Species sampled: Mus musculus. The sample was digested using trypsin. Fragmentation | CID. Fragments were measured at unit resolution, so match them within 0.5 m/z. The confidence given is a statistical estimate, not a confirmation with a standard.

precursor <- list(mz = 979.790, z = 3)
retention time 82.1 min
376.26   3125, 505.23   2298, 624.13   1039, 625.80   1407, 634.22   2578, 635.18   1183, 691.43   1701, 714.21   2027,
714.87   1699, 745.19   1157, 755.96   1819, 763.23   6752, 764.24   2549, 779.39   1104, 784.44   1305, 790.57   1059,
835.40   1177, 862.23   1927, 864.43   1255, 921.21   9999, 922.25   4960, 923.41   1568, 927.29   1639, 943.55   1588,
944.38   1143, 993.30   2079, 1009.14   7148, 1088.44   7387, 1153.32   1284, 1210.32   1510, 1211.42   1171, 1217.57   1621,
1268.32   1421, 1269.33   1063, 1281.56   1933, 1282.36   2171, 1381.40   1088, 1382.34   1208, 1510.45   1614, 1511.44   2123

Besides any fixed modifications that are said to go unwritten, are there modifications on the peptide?
Yes, it bears a TMT 6/10/11-plex tag on the N-terminus, carbamidomethylation on C3, carbamidomethylation on C13, carbamidomethylation on C15 and a TMT 6/10/11-plex tag on K21.

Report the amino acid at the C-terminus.
That is lysine (K).

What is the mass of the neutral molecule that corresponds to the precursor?
2936.348 Da, obtained as 3 × (m/z − 1.00728).

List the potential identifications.
[TMT6plex]-YAC[Carbamidomethyl]SPLPSYLEGC[Carbamidomethyl]GC[Carbamidomethyl]MVEEEK[TMT6plex] (prob. 99%)

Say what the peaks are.
b6 = 921.21; b17²⁺ = 1088.44; y15²⁺ = 1009.14; y4 = 763.23; b6 13C = 922.25; y1 = 376.26; y3 = 634.22; y4 13C = 764.24; y2 = 505.23; y6 = 993.30; y10²⁺ = 714.21; b20²⁺ = 1281.56; y5 = 862.23; b11²⁺ = 755.96; b10²⁺ = 691.43; b11 = 1510.45; y8 = 1210.32; b9 = 1268.32; b12²⁺ = 784.44; y7 = 1153.32; b13²⁺ = 864.43; y3 13C = 635.18; y12²⁺ = 835.40; y8 13C = 1211.42; y4-H2O = 745.19; b10 = 1381.40; b9 13C = 1269.33; b3 = 624.13

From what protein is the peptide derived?
Nuclear pore complex protein Nup98-Nup96 (Nup98, Q6PFD9), residues 1461 to 1481.

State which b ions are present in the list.
b3, b6, b9, b10, b11, b12, b13, b17 and b20.